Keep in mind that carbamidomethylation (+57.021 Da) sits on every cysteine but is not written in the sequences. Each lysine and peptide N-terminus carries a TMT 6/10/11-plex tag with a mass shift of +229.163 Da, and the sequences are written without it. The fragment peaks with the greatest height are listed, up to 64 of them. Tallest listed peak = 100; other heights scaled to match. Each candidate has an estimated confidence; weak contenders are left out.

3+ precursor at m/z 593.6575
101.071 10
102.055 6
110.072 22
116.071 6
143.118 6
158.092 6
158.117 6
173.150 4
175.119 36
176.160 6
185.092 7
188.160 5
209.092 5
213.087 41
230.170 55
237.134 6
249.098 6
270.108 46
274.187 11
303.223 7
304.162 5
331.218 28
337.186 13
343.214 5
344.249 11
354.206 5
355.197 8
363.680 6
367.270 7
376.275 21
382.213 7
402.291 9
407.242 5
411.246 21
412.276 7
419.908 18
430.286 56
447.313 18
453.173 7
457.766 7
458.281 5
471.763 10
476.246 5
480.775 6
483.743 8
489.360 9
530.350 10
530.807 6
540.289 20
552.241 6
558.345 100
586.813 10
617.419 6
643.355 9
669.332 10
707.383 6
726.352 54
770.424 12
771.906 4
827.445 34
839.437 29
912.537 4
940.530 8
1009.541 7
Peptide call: TVQPN[Deamidated]GLLGEEHVR - probable
Matched intensity: 72% | From protein: FK506-binding protein 15 (Fkbp15, Q6P9Q6) | Position in protein: 1062-1075 | Organism: Mus musculus | Order taken from the database: P4-N5
Ion assignments: 175.119 y1, 274.187 y2, 411.246 y3, 540.289 y4, 669.332 y5, 726.352 y6, 363.680 y6++, 839.437 y7, 1009.541 y9, 331.218 b1, 430.286 b2, 558.345 b3, 770.424 b5, 827.445 b6, 940.530 b7, 158.092 y1-NH3, 412.276 b2-H2O, 303.223 a1, 402.291 a2, 530.350 a3, 912.537 a7, 185.092 int. PN[Deamidated]-CO, 213.087 int. PN[Deamidated], 237.134 int. HV, 270.108 int. PN[Deamidated]G, 453.173 int. GEEH, 101.071 imm. Q, 102.055 imm. E, 110.072 imm. H, 230.170 whole tag

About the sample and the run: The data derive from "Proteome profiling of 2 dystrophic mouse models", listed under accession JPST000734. Organism: Mus musculus. Recorded for this sample: strain: C57BL/6 background; material: tibialis anterior muscle; health: mixed: healthy and Duchenne muscular dystrophy models; multiplexed genotypes: wild type, mdx, mdx52 (3 mice each); fraction: IEF fraction 58. The proteins underwent trypsin digestion. The spectra come from Q Exactive, and fragmentation was by HCD.